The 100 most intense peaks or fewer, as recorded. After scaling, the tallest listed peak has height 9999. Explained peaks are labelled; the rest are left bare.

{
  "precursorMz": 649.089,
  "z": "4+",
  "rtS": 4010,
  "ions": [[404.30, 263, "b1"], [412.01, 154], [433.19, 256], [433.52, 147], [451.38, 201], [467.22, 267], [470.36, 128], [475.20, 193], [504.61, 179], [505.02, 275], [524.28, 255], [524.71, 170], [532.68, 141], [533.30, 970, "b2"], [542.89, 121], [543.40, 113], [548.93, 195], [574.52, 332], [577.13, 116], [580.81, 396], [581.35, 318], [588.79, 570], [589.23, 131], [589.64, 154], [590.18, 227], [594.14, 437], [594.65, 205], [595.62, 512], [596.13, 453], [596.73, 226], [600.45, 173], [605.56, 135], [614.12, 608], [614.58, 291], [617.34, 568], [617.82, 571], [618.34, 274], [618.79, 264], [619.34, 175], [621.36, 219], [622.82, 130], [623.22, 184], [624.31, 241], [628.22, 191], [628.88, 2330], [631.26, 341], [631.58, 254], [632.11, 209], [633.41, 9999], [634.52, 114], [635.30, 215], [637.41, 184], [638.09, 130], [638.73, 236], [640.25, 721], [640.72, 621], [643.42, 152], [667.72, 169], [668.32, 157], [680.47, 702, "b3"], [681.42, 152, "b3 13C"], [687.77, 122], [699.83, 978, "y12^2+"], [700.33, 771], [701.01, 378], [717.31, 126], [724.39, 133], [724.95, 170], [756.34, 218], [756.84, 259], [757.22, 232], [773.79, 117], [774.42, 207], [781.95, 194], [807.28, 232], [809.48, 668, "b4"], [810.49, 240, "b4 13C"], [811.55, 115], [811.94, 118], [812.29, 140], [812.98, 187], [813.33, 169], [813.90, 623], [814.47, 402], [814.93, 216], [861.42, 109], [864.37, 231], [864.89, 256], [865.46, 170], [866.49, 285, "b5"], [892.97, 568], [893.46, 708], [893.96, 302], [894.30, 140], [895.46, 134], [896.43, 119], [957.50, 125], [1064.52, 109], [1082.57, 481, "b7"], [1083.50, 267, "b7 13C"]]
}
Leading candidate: [+304.2071]-VEFEGTDITHLNTSGM[+15.9949]RPLR
How sure: secure
Chemical formula: C105[13C]7H182N30[15N]2O36S
Bonds covered: 7 of 19
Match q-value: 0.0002
From protein: Oligopeptide transport ATP-binding protein OppF (KY5_5633, A0A291QG36)
Organism: Streptomyces formicae
Precursor neutral mass: 2592.327 Da
Residues the ladder does not order: T6-D7, T9-R20

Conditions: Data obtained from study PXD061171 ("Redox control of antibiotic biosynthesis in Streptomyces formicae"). Taxonomy: Streptomyces formicae. Experimental condition: material: whole-cell biomass; medium: SFM agar; time: 5 days growth. The protein sample was treated with trypsin for digestion. Measured on Orbitrap Eclipse (CID). The fragment scans are low resolution (about ±0.5 m/z).